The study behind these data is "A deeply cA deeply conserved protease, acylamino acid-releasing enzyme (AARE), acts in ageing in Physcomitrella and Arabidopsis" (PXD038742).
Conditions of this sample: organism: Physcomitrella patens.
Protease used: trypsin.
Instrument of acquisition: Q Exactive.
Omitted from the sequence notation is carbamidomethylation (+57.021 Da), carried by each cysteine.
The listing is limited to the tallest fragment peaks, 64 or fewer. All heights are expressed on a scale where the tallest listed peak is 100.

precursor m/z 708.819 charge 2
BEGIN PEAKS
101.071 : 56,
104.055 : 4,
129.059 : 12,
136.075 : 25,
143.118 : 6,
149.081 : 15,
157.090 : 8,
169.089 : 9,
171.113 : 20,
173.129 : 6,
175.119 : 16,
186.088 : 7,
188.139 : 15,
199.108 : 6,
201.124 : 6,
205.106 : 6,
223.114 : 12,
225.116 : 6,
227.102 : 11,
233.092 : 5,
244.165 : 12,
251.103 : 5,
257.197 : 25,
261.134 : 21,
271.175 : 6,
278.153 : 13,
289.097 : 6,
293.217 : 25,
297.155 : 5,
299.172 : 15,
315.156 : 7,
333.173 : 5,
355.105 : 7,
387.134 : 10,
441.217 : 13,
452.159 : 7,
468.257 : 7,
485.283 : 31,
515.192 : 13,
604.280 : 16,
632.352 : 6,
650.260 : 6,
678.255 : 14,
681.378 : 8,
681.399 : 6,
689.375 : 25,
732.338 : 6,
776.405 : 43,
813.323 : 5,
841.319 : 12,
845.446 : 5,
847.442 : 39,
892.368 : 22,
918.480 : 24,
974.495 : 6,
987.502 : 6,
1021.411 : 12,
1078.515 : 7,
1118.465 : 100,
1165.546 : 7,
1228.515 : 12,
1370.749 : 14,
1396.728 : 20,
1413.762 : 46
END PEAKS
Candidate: LGQPECQYYMK
Probability correct: 99%
Elemental formula: C62H93N15O19S2
Explained intensity: 40%
Backbone bonds with an ion: 8 of 10
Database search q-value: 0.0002
Neutral mass: 1415.623 Da
Order taken from the database: L1-G2, M10-K11
Interpreted peaks: Imm-Q = 101.07, Imm-Y = 136.08, a2 = 143.12, b2 = 171.11, a3 = 271.18, y2 = 278.15, b3 = 299.17, internal-PEC = 387.13, y3 = 441.22, internal-CQY = 452.16, internal-QPEC = 515.19, y4 = 604.28, internal-PECQY = 678.26, y5 = 732.34, internal-PECQYY = 841.32, y6 = 892.37, y7 = 1021.41, y8 = 1118.47, y9-H2O = 1228.52